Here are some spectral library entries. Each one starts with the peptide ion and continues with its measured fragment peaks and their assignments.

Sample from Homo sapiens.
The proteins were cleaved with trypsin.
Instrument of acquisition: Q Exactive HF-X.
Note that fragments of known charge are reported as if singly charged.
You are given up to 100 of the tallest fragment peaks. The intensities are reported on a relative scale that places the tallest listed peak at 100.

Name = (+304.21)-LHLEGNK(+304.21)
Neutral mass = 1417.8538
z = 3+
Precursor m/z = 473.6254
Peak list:
> peak 110.072 100 "imm. H"
> peak 147.113 1
> peak 169.061 2
> peak 194.648 1
> peak 209.612 2
> peak 209.619 2
> peak 210.199 1
> peak 215.139 6 "internal LE-CO"
> peak 223.156 5 "internal HL-CO"
> peak 230.171 6
> peak 233.180 3
> peak 243.134 4 "internal LE"
> peak 251.150 5 "internal HL"
> peak 256.188 2
> peak 283.104 1
> peak 284.088 1
> peak 300.444 1
> peak 304.230 1
> peak 305.214 20 "whole tag"
> peak 322.241 2
> peak 362.183 2
> peak 385.249 1
> peak 388.288 9
> peak 390.304 19 "a1"
> peak 393.219 3
> peak 400.237 1
> peak 417.296 2
> peak 418.299 100 "b1"
> peak 451.321 14 "y1"
> peak 461.305 1
> peak 527.363 34 "a2"
> peak 548.338 1 "y2-NH3"
> peak 555.359 93 "b2"
> peak 557.831 2
> peak 565.365 5 "y2"
> peak 605.360 2 "y3-NH3"
> peak 622.386 22 "y3"
> peak 640.448 5 "a3"
> peak 668.442 7 "b3"
> peak 733.417 4 "y4-H2O"
> peak 734.404 2 "y4-NH3"
> peak 751.429 14 "y4"
> peak 797.485 6 "b4"
> peak 854.506 3 "b5"
> peak 864.513 3 "y5"
> peak 969.536 1
> peak 986.558 2
Estimated probability: 99%

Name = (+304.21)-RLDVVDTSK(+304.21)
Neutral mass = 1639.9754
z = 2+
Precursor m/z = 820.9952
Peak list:
> peak 110.072 2
> peak 138.055 1
> peak 158.092 1
> peak 175.119 7
> peak 175.156 1
> peak 179.170 1
> peak 230.170 11
> peak 232.177 2
> peak 233.180 4
> peak 276.167 1
> peak 300.450 1
> peak 305.214 8 "whole tag"
> peak 321.210 1
> peak 323.225 5
> peak 384.188 1
> peak 388.288 2
> peak 418.299 2
> peak 419.294 2
> peak 420.242 2
> peak 442.274 1
> peak 451.321 8 "y1"
> peak 461.316 4 "b1"
> peak 519.312 2
> peak 538.353 2 "y2"
> peak 546.360 2
> peak 574.400 1 "b2"
> peak 591.428 3
> peak 592.410 1
> peak 617.443 2
> peak 632.394 2
> peak 639.400 13 "y3"
> peak 672.400 3 "b3-NH3"
> peak 689.427 23 "b3"
> peak 721.405 3
> peak 754.429 2 "y4"
> peak 771.469 2 "b4-NH3"
> peak 788.495 2 "b4"
> peak 789.485 1
> peak 798.982 1
> peak 804.476 1
> peak 811.993 2 "parent-H2O^2"
> peak 831.379 3
> peak 853.494 2 "y5"
> peak 870.538 2 "b5-NH3"
> peak 887.565 2 "b5"
> peak 904.592 2
> peak 930.605 2
> peak 952.564 5 "y6"
> peak 985.566 4 "b6-NH3"
> peak 1002.591 51 "b6"
> peak 1162.676 1 "a8"
> peak 1180.674 1 "y8"
> peak 1190.669 2 "b8"
> peak 1208.684 11
> peak 1223.553 1
> peak 1336.774 2
> peak 1390.788 1
> peak 1408.812 4
> peak 1411.819 5
> peak 1419.812 1
> peak 1423.821 2
> peak 1444.809 2
> peak 1462.825 14
> peak 1465.833 8
> peak 1468.840 6
> peak 1479.719 5
> peak 1479.848 68
> peak 1483.860 15
> peak 1484.732 4
> peak 1484.862 51
> peak 1510.853 7
> peak 1576.800 1
> peak 1623.958 10
> peak 1640.985 100 "parent"
Estimated probability: 99%

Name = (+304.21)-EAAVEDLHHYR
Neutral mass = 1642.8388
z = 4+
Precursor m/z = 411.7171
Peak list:
> peak 110.072 75 "imm. H"
> peak 112.087 3 "imm. R-NH3"
> peak 113.071 1
> peak 115.087 7 "internal AA-CO"
> peak 116.071 2
> peak 120.081 3
> peak 136.076 5 "imm. Y"
> peak 138.066 1
> peak 143.081 3 "internal AA"
> peak 143.118 23 "internal AV-CO"
> peak 153.111 1
> peak 155.081 1
> peak 156.077 1
> peak 158.093 4 "y1-NH3"
> peak 164.118 1
> peak 166.061 4
> peak 171.113 6 "internal AV"
> peak 175.119 34 "y1"
> peak 178.134 1
> peak 179.170 1
> peak 181.061 3
> peak 183.113 2
> peak 194.093 1
> peak 197.129 1
> peak 199.072 3
> peak 201.123 20 "internal VE-CO"
> peak 202.109 1
> peak 206.092 2
> peak 209.587 5
> peak 209.595 1
> peak 217.082 2 "internal ED-CO"
> peak 223.155 4 "internal LH-CO"
> peak 227.066 6 "internal ED-H2O"
> peak 229.118 8 "internal VE"
> peak 230.170 3
> peak 233.180 1
> peak 234.124 4
> peak 238.124 7 "y3^2"
> peak 245.077 9 "internal ED"
> peak 247.130 3 "internal HH-CO"
> peak 248.194 2
> peak 251.150 9 "internal LH"
> peak 273.135 6 "internal HY-CO"
> peak 275.125 8 "internal HH"
> peak 301.129 7 "internal HY"
> peak 305.214 24 "whole tag"
> peak 311.645 2
> peak 318.155 3
> peak 321.156 6 "y2-NH3"
> peak 323.225 5
> peak 338.182 37 "y2"
> peak 344.145 13 "internal VED"
> peak 348.166 2
> peak 366.177 4 "internal DLH"
> peak 388.211 3 "internal LHH"
> peak 397.198 1
> peak 406.262 19 "a1"
> peak 415.208 2
> peak 420.179 3
> peak 433.254 3
> peak 434.257 100 "b1"
> peak 440.204 4
> peak 449.214 9
> peak 458.215 12 "y3-NH3"
> peak 459.289 4
> peak 467.222 4
> peak 475.241 84 "y3"
> peak 477.209 6
> peak 477.300 11 "a2"
> peak 495.219 4 "internal EDLH"
> peak 504.292 2
> peak 505.295 83 "b2"
> peak 530.326 2
> peak 548.337 8 "a3"
> peak 558.322 5 "b3-H2O"
> peak 566.293 2
> peak 576.332 37 "b3"
> peak 577.262 1
> peak 586.274 2
> peak 594.289 2 "y4-H2O"
> peak 595.272 3 "y4-NH3"
> peak 604.282 2
> peak 612.300 89 "y4"
> peak 614.269 5
> peak 632.278 3
> peak 675.399 1 "b4"
> peak 690.347 4
> peak 725.384 34 "y5"
> peak 795.343 2
> peak 823.383 1 "y6-NH3"
> peak 840.411 38 "y6"
> peak 850.392 1
> peak 951.442 27 "y7-H2O"
> peak 969.453 39 "y7"
> peak 973.561 8
> peak 1050.511 2 "y8-H2O"
> peak 1068.522 13 "y8"
> peak 1139.559 3 "y9"
Estimated probability: 99%

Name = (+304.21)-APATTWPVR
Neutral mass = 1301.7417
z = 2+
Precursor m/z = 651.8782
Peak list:
> peak 110.072 9
> peak 112.087 2 "imm. R-NH3"
> peak 115.087 2
> peak 116.071 2
> peak 136.076 2
> peak 141.102 1
> peak 157.108 1 "y1-H2O"
> peak 158.093 3 "y1-NH3"
> peak 159.092 17 "imm. W"
> peak 169.097 2
> peak 169.134 7
> peak 173.150 1
> peak 175.119 25 "y1"
> peak 197.129 6
> peak 214.155 2
> peak 230.170 7
> peak 232.177 1
> peak 233.180 3
> peak 252.134 3 "internal PAT-H2O"
> peak 255.144 1
> peak 257.161 3 "y2-NH3"
> peak 270.145 4 "internal PAT"
> peak 288.134 1
> peak 304.230 2
> peak 305.214 10 "whole tag"
> peak 309.156 1
> peak 311.208 3
> peak 323.225 5
> peak 327.167 1
> peak 335.172 3
> peak 348.257 11 "a1"
> peak 353.182 5
> peak 354.214 19 "y3-NH3"
> peak 371.193 5 "internal PATT"
> peak 371.240 10 "y3"
> peak 376.252 27 "b1"
> peak 388.221 2
> peak 451.321 4
> peak 485.252 1
> peak 495.271 1
> peak 513.247 1
> peak 523.267 2
> peak 529.278 5
> peak 539.262 4
> peak 540.293 4 "y4-NH3"
> peak 544.343 3 "b3"
> peak 557.272 3 "internal PATTW"
> peak 557.320 6 "y4"
> peak 562.354 1
> peak 611.316 1
> peak 614.339 1
> peak 627.379 2 "b4-H2O"
> peak 628.344 2
> peak 645.391 3 "b4"
> peak 658.367 3 "y5"
> peak 675.440 1
> peak 702.411 2
> peak 718.442 1 "a5"
> peak 728.428 7 "b5-H2O"
> peak 746.438 8 "b5"
> peak 759.419 2 "y6"
> peak 830.453 1 "y7"
> peak 883.479 3
> peak 904.522 2 "a6"
> peak 910.479 2 "y8-NH3"
> peak 914.507 1 "b6-H2O"
> peak 927.506 27 "y8"
> peak 932.518 2 "b6"
> peak 998.544 3
> peak 1055.566 1
> peak 1070.578 3
> peak 1073.588 5
> peak 1080.568 1
> peak 1084.583 1
> peak 1086.582 1
> peak 1097.586 6
> peak 1103.604 11
> peak 1124.591 8
> peak 1129.605 15
> peak 1141.614 66
> peak 1146.629 100
> peak 1172.619 11
> peak 1258.724 2
> peak 1284.742 1
> peak 1302.751 35 "parent"
Estimated probability: 99%

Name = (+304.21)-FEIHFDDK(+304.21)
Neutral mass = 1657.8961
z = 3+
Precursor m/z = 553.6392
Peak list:
> peak 110.072 100 "imm. H"
> peak 120.081 13 "imm. F"
> peak 136.076 1
> peak 138.066 1
> peak 166.061 4
> peak 175.119 2
> peak 223.156 1 "internal IH-CO"
> peak 230.170 5
> peak 232.177 2
> peak 234.124 1
> peak 251.151 3 "internal IH"
> peak 257.140 5 "internal HF-CO"
> peak 285.135 4 "internal HF"
> peak 300.448 2
> peak 304.162 1
> peak 305.214 7 "whole tag"
> peak 323.225 4
> peak 373.194 1
> peak 373.695 2
> peak 382.151 1
> peak 388.288 3
> peak 400.162 2 "internal HFD"
> peak 418.299 1
> peak 424.288 3 "a1"
> peak 451.320 12 "y1"
> peak 452.283 13 "b1"
> peak 515.188 2 "internal HFDD"
> peak 566.348 10 "y2"
> peak 580.324 1
> peak 581.327 59 "b2"
> peak 666.416 10 "a3"
> peak 675.347 1
> peak 681.375 15 "y3"
> peak 694.411 41 "b3"
> peak 803.474 4 "a4"
> peak 828.444 16 "y4"
> peak 831.470 7 "b4"
> peak 965.502 7 "y5"
> peak 1093.566 2 "b6"
> peak 1208.592 1 "b7"
Estimated probability: 99%

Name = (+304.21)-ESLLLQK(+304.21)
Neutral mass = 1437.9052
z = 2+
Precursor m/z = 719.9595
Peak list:
> peak 110.072 58
> peak 120.081 9
> peak 136.076 8
> peak 153.147 6
> peak 154.150 6
> peak 155.082 3
> peak 158.092 6
> peak 173.150 6
> peak 175.119 23
> peak 179.170 4
> peak 187.144 4
> peak 201.124 8
> peak 209.104 5
> peak 221.104 3
> peak 230.170 43
> peak 232.177 8
> peak 233.180 13
> peak 248.194 3
> peak 249.098 5
> peak 267.109 3
> peak 271.175 6
> peak 283.141 8
> peak 288.204 4
> peak 290.182 3
> peak 300.445 4
> peak 305.214 39 "whole tag"
> peak 314.208 7 "internal SLL"
> peak 322.241 3
> peak 323.225 28
> peak 376.251 4
> peak 388.288 15
> peak 390.305 3
> peak 404.284 4
> peak 406.263 13 "a1"
> peak 408.234 3
> peak 418.226 6
> peak 418.299 6
> peak 434.258 40 "b1"
> peak 450.318 3
> peak 451.320 74 "y1"
> peak 491.237 4
> peak 493.295 4 "a2"
> peak 503.280 3 "b2-H2O"
> peak 521.290 31 "b2"
> peak 531.311 4
> peak 547.342 5
> peak 561.369 5 "y2-H2O"
> peak 562.274 3
> peak 562.354 13 "y2-NH3"
> peak 564.406 5
> peak 575.331 4
> peak 579.379 35 "y2"
> peak 588.380 27
> peak 602.363 5
> peak 606.379 15 "a3"
> peak 616.362 9 "b3-H2O"
> peak 634.374 53 "b3"
> peak 649.364 4
> peak 660.353 9
> peak 673.400 14
> peak 690.334 3
> peak 692.464 39 "y3"
> peak 704.418 4
> peak 710.957 3 "parent-H2O^2"
> peak 747.458 76 "b4"
> peak 761.402 4
> peak 774.470 6
> peak 789.397 14
> peak 791.501 3
> peak 802.442 16
> peak 805.548 22 "y4"
> peak 832.548 5 "a5"
> peak 860.441 6
> peak 860.542 43 "b5"
> peak 877.568 6
> peak 918.633 5 "y5"
> peak 933.486 5
> peak 939.502 14
> peak 943.470 7
> peak 961.482 9
> peak 988.600 23 "b6"
> peak 1005.666 11 "y6"
> peak 1006.611 4
> peak 1046.574 3
> peak 1049.590 7
> peak 1067.556 5
> peak 1073.561 6
> peak 1134.711 6
> peak 1170.598 3
> peak 1177.646 7
> peak 1202.622 7
> peak 1209.751 6
> peak 1260.751 5
> peak 1264.771 11
> peak 1277.666 4
> peak 1277.777 49
> peak 1280.676 9
> peak 1283.792 100
> peak 1284.676 3
> peak 1438.914 86 "parent"
Estimated probability: 99%